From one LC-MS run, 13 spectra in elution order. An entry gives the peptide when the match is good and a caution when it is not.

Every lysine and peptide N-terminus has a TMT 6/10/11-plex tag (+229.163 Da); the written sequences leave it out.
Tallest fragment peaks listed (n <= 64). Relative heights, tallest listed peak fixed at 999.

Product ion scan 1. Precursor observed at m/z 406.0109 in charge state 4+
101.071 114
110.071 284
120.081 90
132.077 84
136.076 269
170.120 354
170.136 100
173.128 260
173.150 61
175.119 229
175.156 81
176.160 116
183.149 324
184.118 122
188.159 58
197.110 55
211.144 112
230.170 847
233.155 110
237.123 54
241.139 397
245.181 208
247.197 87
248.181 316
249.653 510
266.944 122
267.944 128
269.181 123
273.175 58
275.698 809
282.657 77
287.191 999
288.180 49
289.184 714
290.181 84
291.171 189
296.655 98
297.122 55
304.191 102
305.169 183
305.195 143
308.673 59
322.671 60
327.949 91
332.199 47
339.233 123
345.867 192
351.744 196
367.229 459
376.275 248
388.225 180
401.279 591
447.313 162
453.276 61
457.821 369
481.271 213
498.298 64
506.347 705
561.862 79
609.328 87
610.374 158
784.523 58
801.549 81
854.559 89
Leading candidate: HNQPIVVKAR as its M+1 isotope
Estimated probability: 99%
Matched intensity: 39%
Bonds covered: 7 of 9
Fragment matches: {"101.071": "imm. Q", "110.071": "imm. H", "175.119": "y1", "184.118": "b1^2", "230.170": "intact tag", "241.139": "b2^2", "296.655": "b3-NH3^2", "305.169": "b3^2", "339.233": "a1", "351.744": "y4^2", "367.229": "b1", "401.279": "y5^2", "453.276": "a2", "457.821": "y6^2", "481.271": "b2", "506.347": "y7^2", "561.862": "y8-NH3^2", "609.328": "b3", "784.523": "y5-NH3", "801.549": "y5"}

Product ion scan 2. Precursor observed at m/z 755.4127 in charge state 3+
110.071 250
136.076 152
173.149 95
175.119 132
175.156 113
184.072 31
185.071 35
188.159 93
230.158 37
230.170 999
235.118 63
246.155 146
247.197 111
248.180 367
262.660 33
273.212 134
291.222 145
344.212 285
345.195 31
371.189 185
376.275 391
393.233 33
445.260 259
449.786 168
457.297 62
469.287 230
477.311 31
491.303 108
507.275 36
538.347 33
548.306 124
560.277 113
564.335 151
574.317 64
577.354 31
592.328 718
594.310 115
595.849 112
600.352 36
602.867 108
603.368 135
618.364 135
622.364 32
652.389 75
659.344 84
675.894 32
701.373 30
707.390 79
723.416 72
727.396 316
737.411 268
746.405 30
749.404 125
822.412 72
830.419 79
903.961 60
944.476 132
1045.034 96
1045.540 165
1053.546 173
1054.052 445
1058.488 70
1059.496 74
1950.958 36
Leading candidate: NINN(deam)EEDEKNIDK as its M+1 isotope
Estimated probability: 30%
Runners-up: NIN(deam)NEEDEKNIDK as its M+1 isotope, probability 25%; NINNEEDEKNIDK as its M+2 isotope, probability 15%
The 1 Da shift has two readings: isotope or deamidation.
Fragment matches for the leading candidate: {"230.170": "intact tag", "246.155": "y2^2", "344.212": "b1", "376.275": "y1", "457.297": "b2", "491.303": "y2", "538.347": "y5^2", "602.867": "y6^2", "603.368": "y6^2 isotope", "749.404": "precursor-NH3^3", "830.419": "b10^2", "903.961": "y11^2", "944.476": "b12^2", "1059.496": "b7"}

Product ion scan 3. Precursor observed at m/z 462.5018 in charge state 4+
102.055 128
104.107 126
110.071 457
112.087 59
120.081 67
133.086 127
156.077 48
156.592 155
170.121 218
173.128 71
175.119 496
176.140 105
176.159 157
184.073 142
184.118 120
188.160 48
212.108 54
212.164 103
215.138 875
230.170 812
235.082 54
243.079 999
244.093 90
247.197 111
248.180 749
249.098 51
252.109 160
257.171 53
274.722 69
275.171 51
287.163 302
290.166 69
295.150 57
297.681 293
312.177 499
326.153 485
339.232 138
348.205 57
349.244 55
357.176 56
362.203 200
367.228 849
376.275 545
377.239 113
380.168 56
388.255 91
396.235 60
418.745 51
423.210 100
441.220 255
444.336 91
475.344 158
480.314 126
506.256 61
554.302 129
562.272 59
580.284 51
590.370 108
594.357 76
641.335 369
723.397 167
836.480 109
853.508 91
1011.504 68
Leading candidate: HLNTSDNVNNMK as its M+2 isotope
Estimated probability: 75%
Fragment matches: {"110.071": "imm. H", "184.118": "b1^2", "230.170": "intact tag", "297.681": "b3^2", "339.232": "a1", "348.205": "b4^2", "367.228": "b1", "376.275": "y1", "480.314": "b2", "506.256": "b7^2", "594.357": "b3", "1011.504": "b7"}

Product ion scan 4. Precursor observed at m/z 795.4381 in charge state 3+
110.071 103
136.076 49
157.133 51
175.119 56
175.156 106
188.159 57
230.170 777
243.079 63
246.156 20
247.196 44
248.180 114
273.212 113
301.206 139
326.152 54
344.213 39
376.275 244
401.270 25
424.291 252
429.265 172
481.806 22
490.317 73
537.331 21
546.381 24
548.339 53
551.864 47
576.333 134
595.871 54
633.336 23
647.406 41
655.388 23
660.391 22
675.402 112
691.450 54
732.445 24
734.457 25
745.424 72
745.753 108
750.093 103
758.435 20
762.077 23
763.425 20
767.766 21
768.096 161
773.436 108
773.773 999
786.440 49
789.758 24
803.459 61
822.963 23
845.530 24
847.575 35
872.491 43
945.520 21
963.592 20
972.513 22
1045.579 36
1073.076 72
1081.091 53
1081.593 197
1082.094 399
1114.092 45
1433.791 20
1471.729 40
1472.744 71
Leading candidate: AQFVQM(ox)NEN(deam)IDKNK as its M+1 isotope
Estimated probability: 50%
Runners-up: AQFVQM(ox)N(deam)ENIDKNK as its M+1 isotope, probability 40%
Fragment matches for the leading candidate: {"230.170": "intact tag", "273.212": "a1", "301.206": "b1", "376.275": "y1", "401.270": "a2", "424.291": "y3^2", "429.265": "b2", "481.806": "y4^2", "490.317": "y2", "548.339": "a3", "576.333": "b3", "647.406": "a4", "675.402": "b4", "786.440": "b5-NH3", "803.459": "b5", "847.575": "y3", "1433.791": "y8"}

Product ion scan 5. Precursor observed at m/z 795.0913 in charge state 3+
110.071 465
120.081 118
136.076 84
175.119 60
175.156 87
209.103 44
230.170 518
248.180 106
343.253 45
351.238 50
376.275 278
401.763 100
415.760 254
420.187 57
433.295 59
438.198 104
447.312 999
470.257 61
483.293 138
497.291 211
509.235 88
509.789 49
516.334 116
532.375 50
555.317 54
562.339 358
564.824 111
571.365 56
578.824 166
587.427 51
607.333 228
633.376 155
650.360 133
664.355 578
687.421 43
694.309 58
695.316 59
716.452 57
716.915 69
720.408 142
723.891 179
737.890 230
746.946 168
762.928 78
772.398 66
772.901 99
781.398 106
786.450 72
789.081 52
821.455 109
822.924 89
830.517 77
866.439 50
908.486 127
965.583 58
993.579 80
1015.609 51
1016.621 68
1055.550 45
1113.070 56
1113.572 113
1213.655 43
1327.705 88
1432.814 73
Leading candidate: KNEYYGNFSTSAN(deam)AK as its M+1 isotope
Estimated probability: 90%
Matched intensity: 64%
Bonds covered: 14 of 14
Fragment matches: {"120.081": "imm. F", "136.076": "imm. Y", "230.170": "intact tag", "351.238": "b2^2", "376.275": "y1", "415.760": "b3^2", "447.312": "y2", "497.291": "b4^2", "562.339": "y3", "578.824": "b5^2", "587.427": "b1", "607.333": "b6^2", "633.376": "y4", "664.355": "b7^2", "720.408": "y5", "737.890": "b8^2", "772.398": "b9-H2O^2", "772.901": "b9-H2O^2 isotope", "781.398": "b9^2", "789.081": "precursor-NH3^3", "821.455": "y6", "822.924": "b10-H2O^2", "830.517": "b3", "866.439": "b11-H2O^2", "908.486": "y7", "965.583": "a4", "993.579": "b4", "1055.550": "y8", "1213.655": "b6", "1327.705": "b7"}

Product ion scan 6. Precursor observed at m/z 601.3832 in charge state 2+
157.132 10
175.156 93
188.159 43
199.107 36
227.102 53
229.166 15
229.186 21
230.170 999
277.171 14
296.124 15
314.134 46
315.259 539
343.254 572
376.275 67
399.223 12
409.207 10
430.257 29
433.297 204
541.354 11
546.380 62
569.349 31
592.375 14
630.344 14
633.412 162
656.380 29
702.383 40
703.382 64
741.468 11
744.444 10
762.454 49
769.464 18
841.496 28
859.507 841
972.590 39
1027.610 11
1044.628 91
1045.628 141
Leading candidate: IPESIGK
Estimated probability: 99%
Matched intensity: 86%
Bonds covered: 6 of 6
Fragment matches: {"199.107": "internal-PE-CO", "227.102": "internal-PE", "230.170": "intact tag", "296.124": "internal-PES-H2O", "314.134": "internal-PES", "315.259": "a1", "343.254": "b1", "376.275": "y1", "430.257": "y6^2", "433.297": "y2", "541.354": "a3", "546.380": "y3", "569.349": "b3", "592.375": "precursor-H2O^2", "633.412": "y4", "656.380": "b4", "741.468": "a5", "744.444": "y5-H2O", "762.454": "y5", "769.464": "b5", "841.496": "y6-H2O", "859.507": "y6"}

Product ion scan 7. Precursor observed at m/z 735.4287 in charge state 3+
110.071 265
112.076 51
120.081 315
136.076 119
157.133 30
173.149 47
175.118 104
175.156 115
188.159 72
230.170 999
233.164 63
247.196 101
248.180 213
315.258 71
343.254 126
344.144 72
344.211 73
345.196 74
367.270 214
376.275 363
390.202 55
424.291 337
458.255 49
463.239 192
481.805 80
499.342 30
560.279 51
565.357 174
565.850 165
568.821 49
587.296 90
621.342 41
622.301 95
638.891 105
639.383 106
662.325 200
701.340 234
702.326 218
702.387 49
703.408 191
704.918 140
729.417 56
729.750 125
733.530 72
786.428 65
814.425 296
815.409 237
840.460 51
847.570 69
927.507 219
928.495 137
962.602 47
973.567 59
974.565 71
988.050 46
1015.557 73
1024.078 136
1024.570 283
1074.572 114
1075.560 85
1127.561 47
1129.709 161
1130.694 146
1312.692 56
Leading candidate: NNENLIFPAN(deam)NKK
Estimated probability: 98%
Matched intensity: 48%
Bonds covered: 11 of 12
Fragment matches: {"120.081": "imm. F", "230.170": "intact tag", "344.211": "b1", "367.270": "y2^2", "376.275": "y1", "424.291": "y3^2", "458.255": "b2", "481.805": "y4^2", "565.850": "y6^2", "587.296": "b3", "639.383": "y7^2", "701.340": "b4", "729.417": "precursor-H2O^3", "729.750": "precursor-NH3^3", "733.530": "y2", "786.428": "a5", "814.425": "b5", "847.570": "y3", "927.507": "b6", "962.602": "y4", "1074.572": "b7", "1130.694": "y6"}

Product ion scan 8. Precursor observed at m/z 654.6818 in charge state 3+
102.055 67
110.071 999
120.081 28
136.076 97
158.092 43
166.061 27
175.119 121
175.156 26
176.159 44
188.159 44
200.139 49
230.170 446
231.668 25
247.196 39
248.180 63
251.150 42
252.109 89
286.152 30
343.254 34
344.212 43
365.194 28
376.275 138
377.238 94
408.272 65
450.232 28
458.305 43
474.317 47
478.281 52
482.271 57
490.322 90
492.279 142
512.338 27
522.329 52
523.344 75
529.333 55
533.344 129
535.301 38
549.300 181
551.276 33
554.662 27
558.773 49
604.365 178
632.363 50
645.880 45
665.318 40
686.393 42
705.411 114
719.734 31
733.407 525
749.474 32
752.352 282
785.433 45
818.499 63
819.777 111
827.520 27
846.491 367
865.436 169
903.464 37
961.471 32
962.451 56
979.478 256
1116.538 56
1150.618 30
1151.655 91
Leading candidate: FINELHNISNTSSTR
Estimated probability: 99%
Matched intensity: 71%
Bonds covered: 12 of 14
Fragment matches: {"102.055": "imm. E", "110.071": "imm. H", "120.081": "imm. F", "158.092": "y1-NH3", "175.119": "y1", "230.170": "intact tag", "251.150": "internal-LH", "252.109": "internal-HN", "365.194": "internal-LHN", "377.238": "b1", "450.232": "y4", "490.322": "b2", "492.279": "b6^2", "549.300": "b7^2", "551.276": "y5", "558.773": "y10^2", "604.365": "b3", "665.318": "y6", "705.411": "a4", "733.407": "b4", "752.352": "y7", "818.499": "a5", "846.491": "b5", "865.436": "y8", "961.471": "y9-H2O", "962.451": "y9-NH3", "979.478": "y9", "1116.538": "y10"}

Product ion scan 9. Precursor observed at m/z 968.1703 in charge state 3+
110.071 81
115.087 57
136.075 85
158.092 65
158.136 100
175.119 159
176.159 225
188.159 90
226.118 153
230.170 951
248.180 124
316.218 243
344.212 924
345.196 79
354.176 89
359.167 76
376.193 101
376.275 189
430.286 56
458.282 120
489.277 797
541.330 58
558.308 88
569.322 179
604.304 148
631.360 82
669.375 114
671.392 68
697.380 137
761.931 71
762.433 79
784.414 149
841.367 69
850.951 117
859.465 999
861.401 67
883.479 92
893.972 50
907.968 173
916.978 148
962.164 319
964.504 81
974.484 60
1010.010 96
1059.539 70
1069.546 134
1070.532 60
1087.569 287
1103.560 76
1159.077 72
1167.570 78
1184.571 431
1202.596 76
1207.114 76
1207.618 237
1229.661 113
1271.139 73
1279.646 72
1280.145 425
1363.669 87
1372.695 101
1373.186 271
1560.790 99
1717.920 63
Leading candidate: NPQQSVGEN(deam)GTKDLLQEDLGGSR as its M+1 isotope
Estimated probability: 90%
Matched intensity: 76%
Bonds covered: 15 of 22
Fragment matches: {"158.092": "y1-NH3", "175.119": "y1", "226.118": "internal-PQ", "230.170": "intact tag", "316.218": "a1", "344.212": "b1", "354.176": "internal-PQQ", "359.167": "y4-NH3", "376.193": "y4", "489.277": "y5", "541.330": "a3", "569.322": "b3", "604.304": "y6", "631.360": "internal-N(deam)GTK", "697.380": "b4", "784.414": "b5", "850.951": "y14-NH3^2", "859.465": "y14^2", "861.401": "y8", "883.479": "b6", "907.968": "b13^2", "916.978": "y15^2", "962.164": "precursor-NH3^3", "964.504": "b14^2", "974.484": "y9", "1010.010": "y17^2", "1059.539": "y18^2", "1069.546": "b8", "1087.569": "y10", "1184.571": "b9", "1202.596": "y11", "1207.114": "b18^2", "1207.618": "b18^2 isotope", "1271.139": "y22-NH3^2", "1279.646": "y22^2", "1280.145": "y22^2 isotope", "1717.920": "y14"}

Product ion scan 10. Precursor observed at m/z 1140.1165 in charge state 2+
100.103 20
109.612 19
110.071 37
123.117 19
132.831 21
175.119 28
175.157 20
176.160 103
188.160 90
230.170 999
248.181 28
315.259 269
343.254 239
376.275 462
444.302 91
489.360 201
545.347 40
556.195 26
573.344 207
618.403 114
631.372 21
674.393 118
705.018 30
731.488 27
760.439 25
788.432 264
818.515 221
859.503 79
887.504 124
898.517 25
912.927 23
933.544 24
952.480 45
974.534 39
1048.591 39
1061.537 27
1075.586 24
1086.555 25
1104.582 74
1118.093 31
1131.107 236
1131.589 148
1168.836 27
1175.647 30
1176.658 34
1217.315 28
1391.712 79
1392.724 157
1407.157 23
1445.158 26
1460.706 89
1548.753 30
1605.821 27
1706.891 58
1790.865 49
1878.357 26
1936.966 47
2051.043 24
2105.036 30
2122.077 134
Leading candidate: ITETNVSEQNDSLELK as its M+1 isotope
Estimated probability: 70%
Fragment matches: {"230.170": "intact tag", "315.259": "a1", "343.254": "b1", "376.275": "y1", "444.302": "b2", "489.360": "y2", "545.347": "a3", "573.344": "b3", "618.403": "y3", "674.393": "b4", "731.488": "y4", "760.439": "a5", "788.432": "b5", "818.515": "y5", "859.503": "a6", "887.504": "b6", "933.544": "y6", "974.534": "b7", "1086.555": "b8-NH3", "1131.107": "precursor-NH3^2", "1175.647": "y8", "1176.658": "y8 isotope", "1391.712": "y10", "1392.724": "y10 isotope", "1460.706": "b11"}

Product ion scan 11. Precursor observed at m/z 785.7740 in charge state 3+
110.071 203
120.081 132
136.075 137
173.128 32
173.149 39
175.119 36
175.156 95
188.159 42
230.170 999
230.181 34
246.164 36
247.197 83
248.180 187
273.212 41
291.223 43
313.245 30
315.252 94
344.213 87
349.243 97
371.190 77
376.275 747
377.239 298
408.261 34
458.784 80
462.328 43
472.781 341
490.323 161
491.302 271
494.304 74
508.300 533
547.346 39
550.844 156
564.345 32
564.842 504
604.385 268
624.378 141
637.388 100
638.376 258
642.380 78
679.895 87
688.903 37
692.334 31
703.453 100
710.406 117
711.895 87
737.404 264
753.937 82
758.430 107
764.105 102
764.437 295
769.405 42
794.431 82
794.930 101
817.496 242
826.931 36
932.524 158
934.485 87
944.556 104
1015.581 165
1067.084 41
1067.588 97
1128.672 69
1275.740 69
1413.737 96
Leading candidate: NKNEALFM(ox)N(deam)NVIDK as its M+1 isotope
Estimated probability: 90%
Matched intensity: 58%
Bonds covered: 12 of 13
Fragment matches: {"120.081": "imm. F", "230.170": "intact tag", "344.213": "b1", "376.275": "y1", "408.261": "b3^2", "472.781": "b4^2", "491.302": "y2", "508.300": "b5^2", "564.842": "b6^2", "604.385": "y3", "638.376": "b7^2", "703.453": "y4", "711.895": "b8^2", "764.105": "precursor-CH4SO^3", "764.437": "precursor-CH4SO^3 isotope", "769.405": "b9^2", "817.496": "y5", "932.524": "y6", "944.556": "b4", "1128.672": "b6", "1275.740": "b7"}

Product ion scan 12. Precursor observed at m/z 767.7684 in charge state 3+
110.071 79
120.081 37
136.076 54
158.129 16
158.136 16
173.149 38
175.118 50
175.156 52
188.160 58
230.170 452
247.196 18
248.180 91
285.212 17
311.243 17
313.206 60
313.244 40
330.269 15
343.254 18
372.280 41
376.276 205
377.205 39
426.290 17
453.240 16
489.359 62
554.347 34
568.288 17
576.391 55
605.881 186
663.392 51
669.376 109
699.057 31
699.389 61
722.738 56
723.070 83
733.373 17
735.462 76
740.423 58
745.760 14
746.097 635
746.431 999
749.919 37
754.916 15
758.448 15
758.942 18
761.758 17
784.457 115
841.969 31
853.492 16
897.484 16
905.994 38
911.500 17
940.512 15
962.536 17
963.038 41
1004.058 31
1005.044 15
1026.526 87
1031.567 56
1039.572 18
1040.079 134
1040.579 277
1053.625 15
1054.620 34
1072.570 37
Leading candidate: M(ox)LQDLEDKNYSIK as its M+1 isotope
Estimated probability: 99%
Matched intensity: 65%
Bonds covered: 10 of 12
Fragment matches: {"136.076": "imm. Y", "230.170": "intact tag", "376.276": "y1", "377.205": "b1", "426.290": "b2-CH4SO", "489.359": "y2", "554.347": "b3-CH4SO", "576.391": "y3", "605.881": "y6^2", "663.392": "y7^2", "669.376": "b4-CH4SO", "733.373": "b4", "746.097": "precursor-CH4SO^3", "746.431": "precursor-CH4SO^3 isotope", "761.758": "precursor-NH3^3", "784.457": "y9^2", "841.969": "y10^2", "853.492": "y5", "897.484": "y11-NH3^2", "905.994": "y11^2", "911.500": "b6-CH4SO", "962.536": "y12^2", "963.038": "y12^2 isotope", "1026.526": "b7-CH4SO"}

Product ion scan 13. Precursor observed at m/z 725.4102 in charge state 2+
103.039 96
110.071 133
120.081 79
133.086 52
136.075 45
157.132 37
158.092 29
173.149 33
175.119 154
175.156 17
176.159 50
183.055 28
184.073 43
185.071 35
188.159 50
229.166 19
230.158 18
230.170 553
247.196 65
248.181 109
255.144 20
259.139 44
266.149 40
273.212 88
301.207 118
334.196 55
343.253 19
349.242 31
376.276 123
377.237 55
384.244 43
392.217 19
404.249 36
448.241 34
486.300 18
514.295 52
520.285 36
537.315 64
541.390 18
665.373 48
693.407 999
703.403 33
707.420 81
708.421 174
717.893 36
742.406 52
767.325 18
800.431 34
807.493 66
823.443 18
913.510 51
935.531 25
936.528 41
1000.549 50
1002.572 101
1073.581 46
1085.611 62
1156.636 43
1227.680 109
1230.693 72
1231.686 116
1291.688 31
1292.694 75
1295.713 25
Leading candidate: FHLDGIPPAPR as its M+1 isotope
Estimated probability: 45%
Fragment matches: {"110.071": "imm. H", "120.081": "imm. F", "158.092": "y1-NH3", "175.119": "y1", "230.170": "intact tag", "255.144": "y2-NH3", "349.242": "a1", "377.237": "b1", "486.300": "a2", "514.295": "b2", "520.285": "y5-NH3", "537.315": "y5", "707.420": "y7", "708.421": "y7 isotope", "742.406": "b4", "935.531": "y9", "936.528": "y9 isotope"}

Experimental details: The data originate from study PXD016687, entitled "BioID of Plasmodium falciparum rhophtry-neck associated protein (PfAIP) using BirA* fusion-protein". The sample originates from Plasmodium falciparum. Sample conditions: material: schizont-infected erythrocytes; genotype: PfAIP-2xFKBP-GFP with mCherry-FRB-BirA* ligase; extract: streptavidin enrichment of biotinylated proteins; method: TMT labelling, nanoLC-MS/MS Q Exactive Plus, positive DDA; mixed samples: rapalog-treated and untreated. Proteins were digested with trypsin.